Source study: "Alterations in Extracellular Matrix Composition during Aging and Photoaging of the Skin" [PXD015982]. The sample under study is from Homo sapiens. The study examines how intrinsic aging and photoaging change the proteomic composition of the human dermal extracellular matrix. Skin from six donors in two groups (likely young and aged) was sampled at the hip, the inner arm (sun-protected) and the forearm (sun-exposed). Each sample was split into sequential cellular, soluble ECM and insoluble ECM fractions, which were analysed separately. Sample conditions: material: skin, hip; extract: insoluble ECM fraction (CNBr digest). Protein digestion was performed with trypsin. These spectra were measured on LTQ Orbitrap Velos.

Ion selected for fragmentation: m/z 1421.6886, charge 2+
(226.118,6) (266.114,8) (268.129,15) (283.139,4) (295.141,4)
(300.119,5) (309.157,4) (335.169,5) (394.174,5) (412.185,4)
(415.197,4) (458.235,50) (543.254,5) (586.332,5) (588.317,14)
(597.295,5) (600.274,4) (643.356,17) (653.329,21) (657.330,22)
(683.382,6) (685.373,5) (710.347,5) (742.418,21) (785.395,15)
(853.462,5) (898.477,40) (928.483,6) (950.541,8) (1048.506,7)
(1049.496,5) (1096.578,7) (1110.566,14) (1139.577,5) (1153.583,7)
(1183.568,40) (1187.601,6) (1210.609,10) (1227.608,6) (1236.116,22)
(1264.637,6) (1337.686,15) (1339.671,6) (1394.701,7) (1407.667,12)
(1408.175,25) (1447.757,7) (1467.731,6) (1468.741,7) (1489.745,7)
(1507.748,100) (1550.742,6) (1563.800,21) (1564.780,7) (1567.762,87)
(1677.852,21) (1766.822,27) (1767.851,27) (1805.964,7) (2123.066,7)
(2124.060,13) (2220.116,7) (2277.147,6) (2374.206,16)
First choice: GEQGPPGPP[Oxidation]GFQGLP[Oxidation]GPSGPAGEVGKPGER
Match confidence: likely
Lower-ranked matches: nothing close
Peak labels:
226.118	int. GPA
268.129	int. GPP[Oxidation]
283.139	int. QGP
309.157	int. GPPG
412.185	int. EQGP
415.197	int. PP[Oxidation]GF
458.235	y4
543.254	int. PP[Oxidation]GFQ
586.332	y5
643.356	y6
742.418	y7
853.462	y8-H2O
928.483	y9
1096.578	y11
1110.566	y23++
1153.583	y12
1187.601	y25++
1227.608	y26-NH3++
1236.116	y26++
1264.637	y27++
1337.686	y14
1394.701	y15
1489.745	y16-H2O
1507.748	y16
1677.852	y18
2123.066	y22
2124.060	y22 13C
2220.116	y23
2277.147	y24
2374.206	y25